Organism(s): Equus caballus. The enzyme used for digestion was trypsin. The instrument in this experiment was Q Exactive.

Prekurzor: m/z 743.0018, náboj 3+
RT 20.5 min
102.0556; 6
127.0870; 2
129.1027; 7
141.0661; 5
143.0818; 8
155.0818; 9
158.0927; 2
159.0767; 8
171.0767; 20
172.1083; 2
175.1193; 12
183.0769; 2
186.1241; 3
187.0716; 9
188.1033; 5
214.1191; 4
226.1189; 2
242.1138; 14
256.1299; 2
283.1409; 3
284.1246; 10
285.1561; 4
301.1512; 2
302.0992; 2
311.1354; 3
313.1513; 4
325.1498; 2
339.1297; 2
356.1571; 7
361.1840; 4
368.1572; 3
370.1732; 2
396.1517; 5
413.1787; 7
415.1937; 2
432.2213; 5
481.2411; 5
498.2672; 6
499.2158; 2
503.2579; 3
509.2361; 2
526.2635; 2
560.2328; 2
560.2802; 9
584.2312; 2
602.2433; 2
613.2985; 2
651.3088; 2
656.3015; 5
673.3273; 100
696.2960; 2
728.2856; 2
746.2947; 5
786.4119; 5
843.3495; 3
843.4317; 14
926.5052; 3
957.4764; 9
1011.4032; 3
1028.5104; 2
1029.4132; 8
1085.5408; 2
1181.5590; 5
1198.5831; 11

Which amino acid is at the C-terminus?
Arginine [R].

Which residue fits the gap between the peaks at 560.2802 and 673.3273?
Taking the difference yields 113.0471, in agreement with proline (P) with oxidation, residue mass 113.0477.

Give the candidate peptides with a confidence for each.
1. GEDGKDGSPGEP[Oxidation]GANGLP[Oxidation]GAAGER | 0.90

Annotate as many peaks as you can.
{"Imm-E": 102.0556, "internal PG-28": 127.0870, "internal AA": 143.0818, "internal PG": 155.0818, "y1-17": 158.0927, "a2": 159.0767, "internal P[Oxidation]G": 171.0767, "y1": 175.1193, "internal GK": 186.1241, "b2": 187.0716, "internal GSP": 242.1138, "internal PGE": 284.1246, "internal NGL": 285.1561, "internal DGK": 301.1512, "b3": 302.0992, "internal P[Oxidation]GAA": 313.1513, "internal P[Oxidation]GAN": 356.1571, "y3": 361.1840, "internal P[Oxidation]GAAG": 370.1732, "internal P[Oxidation]GANG": 413.1787, "y4-17": 415.1937, "y4": 432.2213, "internal P[Oxidation]GAAGE": 499.2158, "y5": 503.2579, "internal P[Oxidation]GANGL": 526.2635, "y6": 560.2802, "b6-18": 584.2312, "b6": 602.2433, "y7-17": 656.3015, "y7": 673.3273, "b8-18": 728.2856, "b8": 746.2947, "y8": 786.4119, "b9": 843.3495, "y9": 843.4317, "y10": 957.4764, "b11-18": 1011.4032, "y11": 1028.5104, "b11": 1029.4132, "y12": 1085.5408, "y13-17": 1181.5590, "y13": 1198.5831}

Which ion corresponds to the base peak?
m/z 673.3273, ion y7, the last 7 residues (PGAAGER), charge 1+.

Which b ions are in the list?
b2, b3, b6, b8, b9 and b11.